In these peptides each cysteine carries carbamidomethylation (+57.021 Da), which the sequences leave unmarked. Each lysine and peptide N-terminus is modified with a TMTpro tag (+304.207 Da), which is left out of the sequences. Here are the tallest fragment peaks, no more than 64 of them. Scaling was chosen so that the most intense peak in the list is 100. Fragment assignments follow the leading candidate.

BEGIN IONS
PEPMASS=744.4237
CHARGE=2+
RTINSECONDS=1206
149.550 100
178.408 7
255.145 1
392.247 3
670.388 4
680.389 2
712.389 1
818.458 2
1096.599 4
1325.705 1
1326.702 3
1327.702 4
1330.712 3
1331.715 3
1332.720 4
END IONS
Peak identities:
670.388 → y6
1096.599 → y10
392.247 → b1 +S
818.458 → b5
255.145 → y2-NH3
Best match: SPTVEPSTLPR - 0.60

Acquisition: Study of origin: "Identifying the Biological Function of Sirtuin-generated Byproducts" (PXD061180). Sample species: Homo sapiens. The protease here was trypsin. Setup: Orbitrap Fusion Lumos, HCD.